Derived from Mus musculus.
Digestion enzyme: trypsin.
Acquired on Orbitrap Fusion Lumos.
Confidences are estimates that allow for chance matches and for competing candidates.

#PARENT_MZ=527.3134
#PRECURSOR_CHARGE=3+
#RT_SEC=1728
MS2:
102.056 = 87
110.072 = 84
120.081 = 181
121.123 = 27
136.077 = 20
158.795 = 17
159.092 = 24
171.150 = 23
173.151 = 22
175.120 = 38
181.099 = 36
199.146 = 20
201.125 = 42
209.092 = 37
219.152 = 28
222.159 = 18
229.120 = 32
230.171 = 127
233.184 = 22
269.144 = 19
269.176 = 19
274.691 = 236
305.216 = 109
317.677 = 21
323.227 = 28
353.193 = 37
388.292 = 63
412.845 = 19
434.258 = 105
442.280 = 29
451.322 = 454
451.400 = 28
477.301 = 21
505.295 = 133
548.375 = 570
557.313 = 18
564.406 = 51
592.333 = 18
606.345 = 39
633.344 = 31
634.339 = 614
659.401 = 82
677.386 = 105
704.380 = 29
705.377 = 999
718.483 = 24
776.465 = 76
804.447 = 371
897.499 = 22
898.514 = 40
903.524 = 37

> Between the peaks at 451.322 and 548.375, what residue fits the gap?
The interval measures 97.053 and matches proline (P), residue mass 97.053.

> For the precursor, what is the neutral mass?
A neutral mass of 1578.918 Da follows from (m/z − 1.00728) × 3.

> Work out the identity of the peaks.
ion	m/z
y_1+ +K(tmtpro)	451.322
y_2+ +P	548.375
y_2++	274.691
b_1+ +(tmtpro)-E	434.258
b_2+ +A	505.295
b_3+ +E	634.339
b_4+ +A	705.377
b_5+ +V	804.447
y_3-H2O+	659.401
a_2+	477.301
a_3+	606.345
a_4+	677.386
internal VV-CO	171.150
internal VV	199.146
internal VE-CO	201.125
internal VE	229.120
imm(E)	102.056
intact tag	305.216

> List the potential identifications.
1. (tmtpro)-EAEAVVEPK(tmtpro), 0.99

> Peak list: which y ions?
y1 and y2.

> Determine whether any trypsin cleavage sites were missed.
The peptide contains none.

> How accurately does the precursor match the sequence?
Theoretical m/z 527.3111; mass error +4.4 ppm.

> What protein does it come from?
Peptidyl-glycine alpha-amidating monooxygenase (Pam, P97467), residues 835 to 843.